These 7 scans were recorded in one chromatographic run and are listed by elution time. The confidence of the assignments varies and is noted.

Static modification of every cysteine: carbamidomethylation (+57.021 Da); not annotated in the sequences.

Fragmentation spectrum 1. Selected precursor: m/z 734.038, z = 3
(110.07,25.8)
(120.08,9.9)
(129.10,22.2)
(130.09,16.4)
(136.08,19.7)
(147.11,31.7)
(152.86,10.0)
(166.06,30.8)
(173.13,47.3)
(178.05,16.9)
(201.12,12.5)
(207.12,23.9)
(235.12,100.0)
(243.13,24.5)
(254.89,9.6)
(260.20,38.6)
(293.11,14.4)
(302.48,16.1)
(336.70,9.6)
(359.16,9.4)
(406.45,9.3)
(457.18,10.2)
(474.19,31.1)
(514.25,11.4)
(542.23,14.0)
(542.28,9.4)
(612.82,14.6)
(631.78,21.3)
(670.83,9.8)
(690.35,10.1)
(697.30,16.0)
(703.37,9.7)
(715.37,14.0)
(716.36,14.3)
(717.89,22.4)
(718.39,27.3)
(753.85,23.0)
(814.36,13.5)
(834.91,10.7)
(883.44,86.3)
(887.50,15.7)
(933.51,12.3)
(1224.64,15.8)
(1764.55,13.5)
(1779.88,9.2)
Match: SIPHPGYSHPGHSNDLMLIK - 0.90
Elemental formula: C98H150N28O28S
Taxon: Homo sapiens
Observed mass: 2199.092 Da
Residues the ladder does not order: S1-I2, P3-H4, G6-H9, P10-H12, S13-L18
Peak labels: 147.11 = y1 +K, 260.20 = y2 +I, 933.51 = y8, 1224.64 = y11 +PGH, 612.82 = y11(2+), 834.91 = y15(2+), 883.44 = y16(2+) +P, 201.12 = b2 +SI, 129.10 = y1-H2O, 130.09 = y1-NH3, 716.36 = y13-NH3(2+), 173.13 = a2, 542.23 = int. PGYSH, 110.07 = imm. H, 136.08 = imm. Y

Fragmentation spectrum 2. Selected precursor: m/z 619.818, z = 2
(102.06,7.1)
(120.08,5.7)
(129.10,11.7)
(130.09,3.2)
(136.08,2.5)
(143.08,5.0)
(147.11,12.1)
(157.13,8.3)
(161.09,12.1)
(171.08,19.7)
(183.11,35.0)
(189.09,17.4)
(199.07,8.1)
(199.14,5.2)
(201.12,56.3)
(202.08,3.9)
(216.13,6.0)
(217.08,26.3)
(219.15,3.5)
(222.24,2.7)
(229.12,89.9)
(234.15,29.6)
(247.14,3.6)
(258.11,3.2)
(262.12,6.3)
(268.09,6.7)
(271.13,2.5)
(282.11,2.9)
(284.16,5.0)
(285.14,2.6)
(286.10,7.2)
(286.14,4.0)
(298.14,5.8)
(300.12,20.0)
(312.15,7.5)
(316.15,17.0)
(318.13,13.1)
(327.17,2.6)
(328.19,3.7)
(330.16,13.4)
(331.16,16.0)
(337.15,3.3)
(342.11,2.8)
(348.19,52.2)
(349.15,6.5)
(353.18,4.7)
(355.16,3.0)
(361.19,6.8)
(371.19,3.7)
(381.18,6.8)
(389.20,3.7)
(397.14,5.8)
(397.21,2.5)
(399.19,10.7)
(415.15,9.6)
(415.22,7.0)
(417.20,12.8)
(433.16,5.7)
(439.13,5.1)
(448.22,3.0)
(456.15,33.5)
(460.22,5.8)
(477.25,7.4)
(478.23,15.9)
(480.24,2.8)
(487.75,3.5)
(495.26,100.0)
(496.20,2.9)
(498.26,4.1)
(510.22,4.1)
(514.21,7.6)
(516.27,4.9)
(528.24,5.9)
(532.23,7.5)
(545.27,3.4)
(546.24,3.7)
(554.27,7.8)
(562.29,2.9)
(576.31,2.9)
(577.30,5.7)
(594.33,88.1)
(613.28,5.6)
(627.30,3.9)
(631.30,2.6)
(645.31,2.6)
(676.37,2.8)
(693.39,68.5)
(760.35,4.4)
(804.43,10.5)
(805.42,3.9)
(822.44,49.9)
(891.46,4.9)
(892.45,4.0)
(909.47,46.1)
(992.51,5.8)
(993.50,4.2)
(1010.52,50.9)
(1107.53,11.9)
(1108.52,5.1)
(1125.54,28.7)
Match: LDTSEVVFNSK - 0.99
Elemental formula: C54H87N13O20
Taxon: Homo sapiens
Observed mass: 1237.621 Da
Residues the ladder does not order: none
Peak labels: 147.11 = y1 +K, 234.15 = y2 +S, 348.19 = y3 +N, 495.26 = y4 +F, 594.33 = y5 +V, 693.39 = y6 +V, 822.44 = y7 +E, 909.47 = y8 +S, 1010.52 = y9 +T, 1125.54 = y10 +D, 229.12 = b2 +LD, 330.16 = b3 +T, 417.20 = b4 +S, 546.24 = b5 +E, 645.31 = b6 +V, 129.10 = y1-H2O, 130.09 = y1-NH3, 216.13 = y2-H2O, 331.16 = y3-NH3, 477.25 = y4-H2O, 478.23 = y4-NH3, 576.31 = y5-H2O, 577.30 = y5-NH3, 676.37 = y6-NH3, 804.43 = y7-H2O, 805.42 = y7-NH3, 892.45 = y8-NH3, 992.51 = y9-H2O, 993.50 = y9-NH3, 1107.53 = y10-H2O, 1108.52 = y10-NH3, 554.27 = y10-H2O(2+), 312.15 = b3-H2O, 399.19 = b4-H2O, 627.30 = b6-H2O, 201.12 = a2, 389.20 = a4, 161.09 = int. TS-CO, 171.08 = int. TS-H2O, 189.09 = int. TS, 199.07 = int. DT-H2O, 199.14 = int. VV, 202.08 = int. NS, 217.08 = int. DT, 219.15 = int. VF-CO, 247.14 = int. VF, 262.12 = int. FN, 298.14 = int. SEV-H2O, 300.12 = int. TSE-H2O, 316.15 = int. SEV, 318.13 = int. TSE, 328.19 = int. EVV, 349.15 = int. FNS, 361.19 = int. VFN, 415.22 = int. SEVV, 433.16 = int. DTSE, 448.22 = int. VFNS, 102.06 = imm. E, 120.08 = imm. F

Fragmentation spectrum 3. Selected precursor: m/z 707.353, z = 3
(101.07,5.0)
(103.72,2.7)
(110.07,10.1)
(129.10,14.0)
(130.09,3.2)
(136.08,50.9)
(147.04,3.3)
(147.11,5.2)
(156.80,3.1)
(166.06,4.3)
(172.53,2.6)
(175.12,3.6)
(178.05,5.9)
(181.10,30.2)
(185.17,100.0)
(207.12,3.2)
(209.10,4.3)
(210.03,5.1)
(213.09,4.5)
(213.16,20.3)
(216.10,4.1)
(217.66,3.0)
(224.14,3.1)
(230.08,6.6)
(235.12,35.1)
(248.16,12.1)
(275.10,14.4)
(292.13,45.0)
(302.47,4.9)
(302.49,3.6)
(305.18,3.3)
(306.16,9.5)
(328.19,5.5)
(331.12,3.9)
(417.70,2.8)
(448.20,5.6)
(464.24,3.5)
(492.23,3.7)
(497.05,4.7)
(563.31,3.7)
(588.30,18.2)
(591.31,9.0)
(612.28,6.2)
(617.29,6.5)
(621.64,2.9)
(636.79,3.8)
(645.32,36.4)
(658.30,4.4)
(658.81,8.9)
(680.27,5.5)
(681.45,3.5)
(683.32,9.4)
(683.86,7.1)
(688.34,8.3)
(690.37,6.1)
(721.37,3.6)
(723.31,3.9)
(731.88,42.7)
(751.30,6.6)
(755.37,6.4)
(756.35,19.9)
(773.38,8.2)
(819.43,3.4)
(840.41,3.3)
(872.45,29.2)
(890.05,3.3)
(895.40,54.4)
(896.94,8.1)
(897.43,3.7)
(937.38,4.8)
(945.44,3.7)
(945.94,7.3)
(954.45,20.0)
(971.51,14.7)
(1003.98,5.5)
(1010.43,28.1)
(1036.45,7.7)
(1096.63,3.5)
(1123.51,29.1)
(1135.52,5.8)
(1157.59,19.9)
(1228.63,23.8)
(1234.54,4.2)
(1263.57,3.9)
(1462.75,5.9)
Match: LVDNTDPHAWVVQGPGGETK - 0.99
Elemental formula: C93H142N26O31
Taxon: Homo sapiens
Observed mass: 2119.037 Da
Residues the ladder does not order: N4-D6, P15-E18
Peak labels: 147.11 = y1 +K, 248.16 = y2 +T, 588.30 = y6, 645.32 = y7 +G, 773.38 = y8 +Q, 872.45 = y9 +V, 971.51 = y10 +V, 1157.59 = y11 +W, 1228.63 = y12 +A, 1462.75 = y14 +PH, 731.88 = y14(2+), 896.94 = y17(2+) +NTD, 954.45 = y18(2+) +D, 1003.98 = y19(2+) +V, 213.16 = b2 +LV, 328.19 = b3 +D, 658.30 = b6 +NTD, 755.37 = b7 +P, 129.10 = y1-H2O, 130.09 = y1-NH3, 209.10 = y4-NH3(2+), 756.35 = y8-NH3, 945.94 = y18-NH3(2+), 945.44 = b9-H2O, 185.17 = a2, 207.12 = int. PH-CO, 213.09 = int. DP, 216.10 = int. NT, 230.08 = int. DN, 235.12 = int. PH, 306.16 = int. PHA, 331.12 = int. DNT, 492.23 = int. PHAW, 591.31 = int. PHAWV, 690.37 = int. PHAWVV, 101.07 = imm. Q, 110.07 = imm. H
Probably mixed in: YQIDPDACFSAK (2+), giving 292.13 = b2, 305.18 = y3, 612.28 = y5, 683.32 = y6, 895.40 = y8, 1010.43 = y9, 1123.51 = y10

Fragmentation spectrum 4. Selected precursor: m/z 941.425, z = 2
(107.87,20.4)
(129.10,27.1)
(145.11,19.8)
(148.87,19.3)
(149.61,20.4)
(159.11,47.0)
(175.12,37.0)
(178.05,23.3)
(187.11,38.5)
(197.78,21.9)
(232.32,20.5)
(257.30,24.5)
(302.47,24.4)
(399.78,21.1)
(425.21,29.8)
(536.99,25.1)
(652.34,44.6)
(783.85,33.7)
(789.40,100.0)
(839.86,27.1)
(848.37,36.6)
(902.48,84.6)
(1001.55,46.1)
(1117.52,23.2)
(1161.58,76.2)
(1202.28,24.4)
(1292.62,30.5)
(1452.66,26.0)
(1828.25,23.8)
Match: SVENCMCVLHNLSYR - 0.99
Elemental formula: C77H124N24O25S3
Taxon: Homo sapiens
Observed mass: 1880.835 Da
Residues the ladder does not order: S1-V2, N11-L12, S13-Y14
Peak labels: 175.12 = y1 +R, 425.21 = y3 +SY, 652.34 = y5 +NL, 789.40 = y6 +H, 902.48 = y7 +L, 1001.55 = y8 +V, 1161.58 = y9 +C, 1292.62 = y10 +M, 1452.66 = y11 +C, 783.85 = y12(2+) +N, 848.37 = y13(2+) +E, 187.11 = b2 +SV, 839.86 = y13-NH3(2+), 159.11 = a2

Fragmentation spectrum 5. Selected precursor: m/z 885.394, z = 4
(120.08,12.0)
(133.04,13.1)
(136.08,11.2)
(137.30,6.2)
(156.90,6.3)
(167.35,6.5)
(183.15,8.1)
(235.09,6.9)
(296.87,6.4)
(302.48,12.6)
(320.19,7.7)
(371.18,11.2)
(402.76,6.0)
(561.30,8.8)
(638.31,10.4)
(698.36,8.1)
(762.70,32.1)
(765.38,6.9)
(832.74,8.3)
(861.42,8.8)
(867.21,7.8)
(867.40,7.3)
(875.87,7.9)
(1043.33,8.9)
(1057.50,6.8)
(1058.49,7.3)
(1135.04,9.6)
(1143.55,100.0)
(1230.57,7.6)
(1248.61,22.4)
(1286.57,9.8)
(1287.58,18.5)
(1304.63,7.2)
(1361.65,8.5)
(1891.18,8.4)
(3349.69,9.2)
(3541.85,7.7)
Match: MMNNNYDCPLPEEETNPKGSGWLYHSDAIR - 0.60
Observed mass: 3537.547 Da
Peak labels: 561.30 = y5, 698.36 = y6 +H, 861.42 = y7 +Y, 1304.63 = y11, 1361.65 = y12 +G, 1143.55 = y20(2+), 762.70 = y20(3+), 1248.61 = y22(2+) +PL, 832.74 = y22(3+), 1043.33 = b8, 1135.04 = y20-NH3(2+), 235.09 = a2, 371.18 = int. CPL, 133.04 = imm. C(cam), 136.08 = imm. Y

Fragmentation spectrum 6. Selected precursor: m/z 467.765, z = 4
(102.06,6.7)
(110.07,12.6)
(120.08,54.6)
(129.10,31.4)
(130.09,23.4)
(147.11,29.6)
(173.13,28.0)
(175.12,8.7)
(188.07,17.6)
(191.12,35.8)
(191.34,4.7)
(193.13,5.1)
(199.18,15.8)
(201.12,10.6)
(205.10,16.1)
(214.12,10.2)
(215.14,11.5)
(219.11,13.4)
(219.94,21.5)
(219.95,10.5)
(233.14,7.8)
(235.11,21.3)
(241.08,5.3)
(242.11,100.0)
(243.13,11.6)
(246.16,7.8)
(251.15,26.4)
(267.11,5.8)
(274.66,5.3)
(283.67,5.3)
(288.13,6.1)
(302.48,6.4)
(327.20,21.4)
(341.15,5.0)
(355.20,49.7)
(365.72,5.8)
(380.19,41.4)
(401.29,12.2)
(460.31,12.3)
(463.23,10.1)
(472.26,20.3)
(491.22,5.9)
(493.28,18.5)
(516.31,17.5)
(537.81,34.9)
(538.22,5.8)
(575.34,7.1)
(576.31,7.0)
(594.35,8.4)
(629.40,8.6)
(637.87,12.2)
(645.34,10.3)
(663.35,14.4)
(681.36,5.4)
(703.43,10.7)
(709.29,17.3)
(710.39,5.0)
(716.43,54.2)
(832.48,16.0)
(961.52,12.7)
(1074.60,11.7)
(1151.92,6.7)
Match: LHELTSLLEEKDSLIK - 0.99
Elemental formula: C83H142N20O28
Taxon: Homo sapiens
Observed mass: 1867.031 Da
Residues the ladder does not order: L1-H2, S13-I15
Peak labels: 147.11 = y1 +K, 460.31 = y4 +SLI, 575.34 = y5 +D, 703.43 = y6 +K, 832.48 = y7 +E, 961.52 = y8 +E, 1074.60 = y9 +L, 537.81 = y9(2+), 594.35 = y10(2+) +L, 637.87 = y11(2+) +S, 251.15 = b2 +LH, 380.19 = b3 +E, 493.28 = b4 +L, 681.36 = b6 +TS, 129.10 = y1-H2O, 130.09 = y1-NH3, 472.26 = y8-H2O(2+), 576.31 = b5-H2O, 663.35 = b6-H2O, 102.06 = imm. E, 110.07 = imm. H

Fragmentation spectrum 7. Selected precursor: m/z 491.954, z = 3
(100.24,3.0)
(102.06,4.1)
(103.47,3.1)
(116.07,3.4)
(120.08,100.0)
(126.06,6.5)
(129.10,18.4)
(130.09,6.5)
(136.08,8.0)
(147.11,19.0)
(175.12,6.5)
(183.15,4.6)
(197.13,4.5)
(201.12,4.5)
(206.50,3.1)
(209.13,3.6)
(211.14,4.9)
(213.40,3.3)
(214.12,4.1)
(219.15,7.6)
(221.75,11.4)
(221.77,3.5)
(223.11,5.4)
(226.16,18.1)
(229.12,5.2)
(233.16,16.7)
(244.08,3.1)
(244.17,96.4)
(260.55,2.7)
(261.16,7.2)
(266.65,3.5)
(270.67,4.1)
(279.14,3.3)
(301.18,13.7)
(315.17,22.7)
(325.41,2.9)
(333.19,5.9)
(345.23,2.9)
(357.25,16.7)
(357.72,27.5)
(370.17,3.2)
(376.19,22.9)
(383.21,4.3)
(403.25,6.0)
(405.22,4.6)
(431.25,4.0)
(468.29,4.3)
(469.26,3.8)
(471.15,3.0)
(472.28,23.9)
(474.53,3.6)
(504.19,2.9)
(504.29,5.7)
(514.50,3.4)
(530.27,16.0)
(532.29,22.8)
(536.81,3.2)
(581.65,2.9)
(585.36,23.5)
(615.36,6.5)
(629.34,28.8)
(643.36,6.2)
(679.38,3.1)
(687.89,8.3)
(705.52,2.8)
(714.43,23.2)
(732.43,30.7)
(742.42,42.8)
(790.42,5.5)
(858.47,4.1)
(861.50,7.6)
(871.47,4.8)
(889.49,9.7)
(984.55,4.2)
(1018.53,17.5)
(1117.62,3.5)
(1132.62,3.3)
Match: VFREPLFLDLPK - 0.99
Elemental formula: C72H112N16O17
Taxon: Homo sapiens
Observed mass: 1472.840 Da
Residues the ladder does not order: F2-R3
Peak labels: 147.11 = y1 +K, 244.17 = y2 +P, 357.25 = y3 +L, 472.28 = y4 +D, 585.36 = y5 +L, 732.43 = y6 +F, 687.89 = y11(2+), 403.25 = b3 +VFR, 532.29 = b4 +E, 266.65 = b4(2+), 629.34 = b5 +P, 315.17 = b5(2+), 742.42 = b6 +L, 889.49 = b7 +F, 129.10 = y1-H2O, 130.09 = y1-NH3, 226.16 = y2-H2O, 679.38 = y11-NH3(2+), 219.15 = a2, 504.29 = a4, 714.43 = a6, 861.50 = a7, 183.15 = int. PL-CO, 201.12 = int. LD-CO, 211.14 = int. PL, 229.12 = int. LD, 233.16 = int. LF-CO, 261.16 = int. LF, 376.19 = int. FLD, 383.21 = int. REP, 530.27 = int. FREP, 102.06 = imm. E, 120.08 = imm. F

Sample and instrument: Sample organism: Homo sapiens. Conditions of this sample: material: skin epidermis. Proteins were cut into peptides with trypsin. Spectra from Q Exactive, fragmentation method HCD.